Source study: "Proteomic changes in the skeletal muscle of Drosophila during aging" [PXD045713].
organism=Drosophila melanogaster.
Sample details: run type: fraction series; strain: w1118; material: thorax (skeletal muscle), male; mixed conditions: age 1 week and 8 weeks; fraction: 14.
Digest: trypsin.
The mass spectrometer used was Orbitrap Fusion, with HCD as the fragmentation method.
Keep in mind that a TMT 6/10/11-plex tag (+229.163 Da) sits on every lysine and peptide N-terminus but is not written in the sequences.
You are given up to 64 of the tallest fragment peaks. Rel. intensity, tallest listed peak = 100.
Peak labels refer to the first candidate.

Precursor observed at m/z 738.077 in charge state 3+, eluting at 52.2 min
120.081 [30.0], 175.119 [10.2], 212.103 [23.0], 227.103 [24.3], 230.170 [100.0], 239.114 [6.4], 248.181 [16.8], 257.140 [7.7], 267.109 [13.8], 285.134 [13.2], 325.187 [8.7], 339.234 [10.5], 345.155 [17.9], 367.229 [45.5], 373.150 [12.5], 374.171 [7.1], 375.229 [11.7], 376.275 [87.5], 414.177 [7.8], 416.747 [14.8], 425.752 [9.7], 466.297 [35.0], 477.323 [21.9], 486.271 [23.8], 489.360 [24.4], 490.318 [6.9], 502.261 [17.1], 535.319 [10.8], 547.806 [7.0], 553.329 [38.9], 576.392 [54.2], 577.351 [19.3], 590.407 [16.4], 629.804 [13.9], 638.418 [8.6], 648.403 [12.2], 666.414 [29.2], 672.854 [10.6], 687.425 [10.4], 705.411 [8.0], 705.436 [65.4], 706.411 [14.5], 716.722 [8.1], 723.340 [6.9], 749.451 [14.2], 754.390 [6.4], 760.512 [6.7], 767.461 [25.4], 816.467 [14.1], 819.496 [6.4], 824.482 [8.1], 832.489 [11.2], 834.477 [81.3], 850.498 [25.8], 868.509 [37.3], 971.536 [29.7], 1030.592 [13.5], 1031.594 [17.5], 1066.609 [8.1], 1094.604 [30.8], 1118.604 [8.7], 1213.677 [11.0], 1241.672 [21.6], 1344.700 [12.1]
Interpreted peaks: 376.275: y1+, 489.360: y2+, 576.392: y3+, 705.436: y4+, 834.477: y5+, 971.536: y6+, 486.271: y6++, 1118.604: y7+, 1344.700: y9+, 672.854: y9++, 367.229: b1+, 466.297: b2+, 553.329: b3+, 666.414: b4+, 767.461: b5+, 868.509: b6+, 1094.604: b8+, 547.806: b8++, 1241.672: b9+, 754.390: b11++, 687.425: y4-H2O+, 816.467: y5-H2O+, 535.319: b3-H2O+, 648.403: b4-H2O+, 749.451: b5-H2O+, 375.229: b5-H2O++, 850.498: b6-H2O+, 425.752: b6-H2O++, 339.234: a1+, 638.418: a4+, 1066.609: a8+, 1213.677: a9+, 227.103: int. PE, 239.114: int. HE-CO, 257.140: int. FH-CO, 267.109: int. HE, 285.134: int. FH, 374.171: int. PEF, 414.177: int. EFH, 120.081: immonium F, 230.170: tag ion
Best candidate: HVSITTPEFHEESIK
Confidence: 0.90
Also possible: none found
Molecular formula: C94[13C]8H160N22[15N]2O30 | Share of listed intensity explained: 77%